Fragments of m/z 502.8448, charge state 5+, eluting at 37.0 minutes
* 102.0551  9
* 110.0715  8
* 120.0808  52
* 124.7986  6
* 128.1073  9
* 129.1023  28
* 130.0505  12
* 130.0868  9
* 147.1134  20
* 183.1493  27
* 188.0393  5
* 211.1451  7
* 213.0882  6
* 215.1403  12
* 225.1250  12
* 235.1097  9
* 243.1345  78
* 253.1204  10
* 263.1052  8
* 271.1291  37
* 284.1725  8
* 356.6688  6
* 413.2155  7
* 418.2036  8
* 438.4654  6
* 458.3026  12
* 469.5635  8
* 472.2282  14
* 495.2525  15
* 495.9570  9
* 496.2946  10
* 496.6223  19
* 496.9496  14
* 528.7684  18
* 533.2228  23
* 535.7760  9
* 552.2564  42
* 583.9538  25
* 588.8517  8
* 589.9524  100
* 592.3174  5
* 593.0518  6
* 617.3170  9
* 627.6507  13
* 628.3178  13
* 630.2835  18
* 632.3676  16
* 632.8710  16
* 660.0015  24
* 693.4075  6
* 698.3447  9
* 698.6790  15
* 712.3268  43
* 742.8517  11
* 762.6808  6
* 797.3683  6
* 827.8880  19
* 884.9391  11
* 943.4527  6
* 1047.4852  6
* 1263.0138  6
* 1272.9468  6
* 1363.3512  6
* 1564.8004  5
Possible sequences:
* [Acetyl]-DLFDPIIEDRHGGYKPSDEHK | near certain, 99%
Modified residues: acetylation on the N-terminus | Formula: C111H164N30O37 | Monoisotopic mass: 2509.1874 Da | Bond coverage: 10 of 20 | Protein: Creatine kinase B-type (CKB, P12277) | Neutral mass: 2509.188 Da | Order not shown by the fragments: D1-L2, E8-K15, P16-D18
Peak labels:
* 102.0551  9 immonium E
* 110.0715  8 immonium H
* 120.0808  52 immonium F
* 124.7986  6 unassigned
* 128.1073  9 unassigned
* 129.1023  28 y(1)-H2O
* 130.0505  12 a(1)
* 130.0868  9 y(1)-NH3
* 147.1134  20 y(1)
* 183.1493  27 PI-CO internal
* 188.0393  5 unassigned
* 211.1451  7 PI internal
* 213.0882  6 DP internal
* 215.1403  12 unassigned
* 225.1250  12 unassigned
* 235.1097  9 FD-CO internal
* 243.1345  78 a(2)
* 253.1204  10 b(2)-H2O
* 263.1052  8 FD internal
* 271.1291  37 b(2)
* 284.1725  8 y(2)
* 356.6688  6 y(6)^2
* 413.2155  7 y(3)
* 418.2036  8 b(3)
* 438.4654  6 unassigned
* 458.3026  12 unassigned
* 469.5635  8 unassigned
* 472.2282  14 unassigned
* 495.2525  15 unassigned
* 495.9570  9 unassigned
* 496.2946  10 unassigned
* 496.6223  19 unassigned
* 496.9496  14 unassigned
* 528.7684  18 unassigned
* 533.2228  23 b(4)
* 535.7760  9 unassigned
* 552.2564  42 y(14)^3
* 583.9538  25 unassigned
* 588.8517  8 unassigned
* 589.9524  100 y(15)^3
* 592.3174  5 unassigned
* 593.0518  6 unassigned
* 617.3170  9 unassigned
* 627.6507  13 y(16)^3
* 628.3178  13 unassigned
* 630.2835  18 b(5)
* 632.3676  16 unassigned
* 632.8710  16 unassigned
* 660.0015  24 y(17)^3
* 693.4075  6 unassigned
* 698.3447  9 y(18)^3
* 698.6790  15 y(18)^3+i
* 712.3268  43 y(6)
* 742.8517  11 unassigned
* 762.6808  6 unassigned
* 797.3683  6 unassigned
* 827.8880  19 y(14)^2
* 884.9391  11 unassigned
* 943.4527  6 unassigned
* 1047.4852  6 unassigned
* 1263.0138  6 unassigned
* 1272.9468  6 unassigned
* 1363.3512  6 unassigned
* 1564.8004  5 unassigned

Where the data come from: Species of origin: Homo sapiens. Protease for the digest: trypsin. For these spectra the fragmentation method was HCD.